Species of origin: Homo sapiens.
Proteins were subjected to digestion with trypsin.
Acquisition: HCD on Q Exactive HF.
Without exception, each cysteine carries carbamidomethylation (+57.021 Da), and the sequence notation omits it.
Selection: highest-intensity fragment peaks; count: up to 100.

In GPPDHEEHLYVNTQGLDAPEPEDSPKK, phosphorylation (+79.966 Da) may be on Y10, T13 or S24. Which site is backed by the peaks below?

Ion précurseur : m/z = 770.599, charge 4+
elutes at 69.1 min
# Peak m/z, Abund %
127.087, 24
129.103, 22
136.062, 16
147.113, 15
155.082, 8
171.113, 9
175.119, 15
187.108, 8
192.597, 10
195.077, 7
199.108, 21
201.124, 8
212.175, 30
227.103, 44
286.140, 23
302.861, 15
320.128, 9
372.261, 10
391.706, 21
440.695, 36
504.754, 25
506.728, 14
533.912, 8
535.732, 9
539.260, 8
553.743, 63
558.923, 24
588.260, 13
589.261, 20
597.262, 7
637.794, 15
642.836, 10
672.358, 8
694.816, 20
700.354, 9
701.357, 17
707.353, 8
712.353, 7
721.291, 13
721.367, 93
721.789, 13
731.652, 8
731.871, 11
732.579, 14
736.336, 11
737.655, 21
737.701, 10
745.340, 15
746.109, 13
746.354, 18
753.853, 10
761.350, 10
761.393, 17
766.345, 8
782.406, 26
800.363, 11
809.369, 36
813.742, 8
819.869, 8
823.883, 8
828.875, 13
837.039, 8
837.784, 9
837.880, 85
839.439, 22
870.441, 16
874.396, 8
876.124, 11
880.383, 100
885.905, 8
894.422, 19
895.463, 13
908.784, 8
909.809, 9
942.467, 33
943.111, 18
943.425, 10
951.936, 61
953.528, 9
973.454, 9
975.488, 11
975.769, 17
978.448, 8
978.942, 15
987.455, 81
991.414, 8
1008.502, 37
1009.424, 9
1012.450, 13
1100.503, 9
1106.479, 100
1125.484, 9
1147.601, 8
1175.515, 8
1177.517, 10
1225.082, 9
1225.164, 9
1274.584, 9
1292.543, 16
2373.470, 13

The observation of y7 at 880.383, b18++ at 987.455 and y9 at 1106.479 is consistent with S24 and inconsistent with T13. The assignment to S24 agrees with b15++ at 837.880, y7 at 880.383 and y9 at 1106.479, while the assignment to Y10 does not. Position of the modification: S24. Written out: GPPDHEEHLYVNTQGLDAPEPEDS[+79.9663]PKK.

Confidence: high
Labelled peaks:
mz,ion
127.087,a2
129.103,y1-H2O
147.113,y1
155.082,b2
171.113,internal GL
199.108,internal PE-CO
227.103,internal PE
286.140,internal GLD
372.261,y3
391.706,y7-H3PO4++
440.695,y7++
504.754,y9-H3PO4++
506.728,b9++
539.260,y4
553.743,y9++
558.923,b15+++
588.260,b10++
589.261,y10++
637.794,b11++
694.816,b12++
736.336,b13-H2O++
745.340,b13++
746.109,precursor-H3PO4++++
746.354,precursor-H3PO4++++ isotope
782.406,y7-H3PO4
800.363,b14-H2O++
809.369,b14++
828.875,b15-H2O++
837.880,b15++
880.383,y7
885.905,b16-NH3++
894.422,b16++
943.425,y24+++
951.936,b17++
975.769,y25+++
978.448,b18-H2O++
978.942,b18-NH3++
987.455,b18++
991.414,y8-H2O
1008.502,y9-H3PO4
1009.424,y8
1012.450,b9
1100.503,b20++
1106.479,y9
1175.515,b10
1177.517,y10
1274.584,b11
1292.543,y11